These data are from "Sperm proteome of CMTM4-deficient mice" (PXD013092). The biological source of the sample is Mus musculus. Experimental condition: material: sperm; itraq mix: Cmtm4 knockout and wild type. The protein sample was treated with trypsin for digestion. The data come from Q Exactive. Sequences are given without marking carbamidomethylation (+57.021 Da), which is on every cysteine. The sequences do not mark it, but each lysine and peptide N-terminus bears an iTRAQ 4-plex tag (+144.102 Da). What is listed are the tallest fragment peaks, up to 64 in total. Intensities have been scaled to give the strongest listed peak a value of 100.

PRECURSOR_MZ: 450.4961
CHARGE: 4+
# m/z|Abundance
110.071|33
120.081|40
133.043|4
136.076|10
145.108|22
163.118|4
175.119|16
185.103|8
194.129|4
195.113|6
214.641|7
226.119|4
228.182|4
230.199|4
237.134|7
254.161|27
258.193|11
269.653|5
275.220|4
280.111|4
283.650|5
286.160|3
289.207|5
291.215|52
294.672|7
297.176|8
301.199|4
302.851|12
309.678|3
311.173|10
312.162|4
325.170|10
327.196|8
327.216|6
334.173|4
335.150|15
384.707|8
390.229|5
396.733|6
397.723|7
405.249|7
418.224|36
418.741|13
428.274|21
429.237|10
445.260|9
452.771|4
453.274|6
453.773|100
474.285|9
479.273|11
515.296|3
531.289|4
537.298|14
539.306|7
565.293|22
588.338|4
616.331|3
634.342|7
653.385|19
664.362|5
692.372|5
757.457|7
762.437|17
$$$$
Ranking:
  ICFVNDPRPQHK - 99%
Modifications: only the fixed ones | Elemental formula: C74[13C]6H127N23[15N]2O20S | Monoisotopic mass: 1797.9552 Da | Backbone bonds with an ion: 9 of 11 | Protein match: Bleomycin hydrolase (Blmh, Q8R016) | Residues: 268-279 | Organism: Mus musculus | Measured neutral mass: 1797.955 Da
Identified fragments:
Imm-H 110.07
Imm-F 120.08
Imm-C(cam) 133.04
intact tag 145.11
y2^2 214.64
int(PQ) 226.12
a1 230.20
int(PR) 254.16
b1 258.19
y1 291.22
y6^3 302.85
y4^2 327.20
a2 390.23
y5-NH3^2 396.73
y5^2 405.25
b2 418.22
y2 428.27
y6-NH3^2 445.26
y6^2 453.77
int(PRPQ) 479.27
a3 537.30
y3-NH3 539.31
b3 565.29
int(PRPQH) 616.33
y4 653.39
b4 664.36